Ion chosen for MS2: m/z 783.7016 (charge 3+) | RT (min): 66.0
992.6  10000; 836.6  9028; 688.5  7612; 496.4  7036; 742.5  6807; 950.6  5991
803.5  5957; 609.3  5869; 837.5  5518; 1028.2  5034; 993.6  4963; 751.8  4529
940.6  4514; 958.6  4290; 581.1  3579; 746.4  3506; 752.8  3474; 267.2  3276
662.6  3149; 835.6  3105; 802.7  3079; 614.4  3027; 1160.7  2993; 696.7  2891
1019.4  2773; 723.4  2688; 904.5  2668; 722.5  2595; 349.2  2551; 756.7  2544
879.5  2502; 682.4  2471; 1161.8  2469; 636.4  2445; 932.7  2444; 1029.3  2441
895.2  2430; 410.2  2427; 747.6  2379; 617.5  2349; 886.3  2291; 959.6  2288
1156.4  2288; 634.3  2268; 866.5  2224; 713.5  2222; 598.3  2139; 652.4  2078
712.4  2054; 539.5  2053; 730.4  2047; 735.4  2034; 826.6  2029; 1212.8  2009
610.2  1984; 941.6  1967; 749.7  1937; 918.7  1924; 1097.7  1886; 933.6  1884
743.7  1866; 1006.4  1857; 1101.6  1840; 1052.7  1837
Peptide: FFTFHADIC[Carbamidomethyl]TLPDTEKQIK with a calcium ion in place of two protons (+37.947 Da) (unlocalised), probability 0.40
Precursor neutral mass: 2348.083 Da
Annotation: 1028.2 y(17) 2+, 958.6 y(8), 746.4 y(6), 267.2 a(2), 835.6 y(14) 2+, 802.7 b(13) 2+, 696.7 b(11) 2+, 723.4 y(12) 2+ or a(6), 886.3 b(7)-H2O, 959.6 y(8) 13C, 652.4 a(5) or y(16) 3+, 1101.6 y(18) 2+

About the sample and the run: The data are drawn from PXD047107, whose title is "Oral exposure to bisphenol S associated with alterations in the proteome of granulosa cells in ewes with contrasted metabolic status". Biological source: Ovis aries. Sample details: strain: Ile-de-France; material: granulosa cells from preovulatory follicles; fraction: gel band 1. The digestion used trypsin. The data come from LTQ Orbitrap Velos. Low-resolution MS/MS; allow 0.5 m/z on fragment masses.